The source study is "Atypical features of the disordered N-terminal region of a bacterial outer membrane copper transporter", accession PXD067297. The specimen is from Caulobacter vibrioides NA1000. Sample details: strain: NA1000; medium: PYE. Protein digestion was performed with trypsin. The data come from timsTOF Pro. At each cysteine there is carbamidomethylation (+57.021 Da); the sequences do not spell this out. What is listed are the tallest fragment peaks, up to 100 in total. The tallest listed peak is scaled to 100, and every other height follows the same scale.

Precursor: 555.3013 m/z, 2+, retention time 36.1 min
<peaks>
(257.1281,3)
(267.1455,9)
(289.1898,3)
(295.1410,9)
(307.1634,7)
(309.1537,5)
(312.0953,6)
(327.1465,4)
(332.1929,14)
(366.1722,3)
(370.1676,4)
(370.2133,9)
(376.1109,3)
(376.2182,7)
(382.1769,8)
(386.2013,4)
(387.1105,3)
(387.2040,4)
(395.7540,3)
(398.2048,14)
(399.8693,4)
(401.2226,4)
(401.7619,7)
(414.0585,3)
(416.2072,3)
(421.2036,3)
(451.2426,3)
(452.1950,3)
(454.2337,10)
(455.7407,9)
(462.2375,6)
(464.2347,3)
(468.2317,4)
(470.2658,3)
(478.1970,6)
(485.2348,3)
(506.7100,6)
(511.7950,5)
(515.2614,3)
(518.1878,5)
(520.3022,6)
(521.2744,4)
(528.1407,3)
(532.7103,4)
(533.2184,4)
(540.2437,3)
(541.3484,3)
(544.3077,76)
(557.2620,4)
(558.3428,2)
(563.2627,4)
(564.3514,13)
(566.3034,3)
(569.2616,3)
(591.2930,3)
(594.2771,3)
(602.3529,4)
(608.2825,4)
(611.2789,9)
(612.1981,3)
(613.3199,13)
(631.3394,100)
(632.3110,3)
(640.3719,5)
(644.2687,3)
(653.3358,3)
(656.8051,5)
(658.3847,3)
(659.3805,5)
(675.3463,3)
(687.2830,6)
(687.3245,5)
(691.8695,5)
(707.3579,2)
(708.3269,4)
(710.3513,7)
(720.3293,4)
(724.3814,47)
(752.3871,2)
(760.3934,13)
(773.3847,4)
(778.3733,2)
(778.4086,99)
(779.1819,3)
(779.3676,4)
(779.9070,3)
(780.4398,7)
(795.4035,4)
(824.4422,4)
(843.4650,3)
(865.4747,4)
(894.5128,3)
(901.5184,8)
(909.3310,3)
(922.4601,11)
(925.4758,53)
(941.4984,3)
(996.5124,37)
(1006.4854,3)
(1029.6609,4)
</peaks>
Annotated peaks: 289.1898 = y3, 295.1410 = internal FF, 332.1929 = b3, 376.2182 = y4, 382.1769 = internal FFS, 398.2048 = internal PASAA, 454.2337 = y9-H2O++, 544.3077 = y6, 631.3394 = y7, 760.3934 = y8-H2O, 778.4086 = y8, 925.4758 = y9, 996.5124 = y10
First choice: IAFFSPASAAK
Chance of being right: 99%
Elemental formula: C53H80N12O14 | Theoretical neutral mass: 1108.5917 Da | Precursor mass error: -3.3 ppm | Backbone bonds with an ion: 7 of 10 | Protein: TonB-dependent receptor (CCNA_02048, A0A0H3C9P0) | Location: 492-502 | Protein's organism: Caulobacter vibrioides | Cleavage: one end was not made by the enzyme | Residues whose order the peaks leave open: P6-A7, A9-K11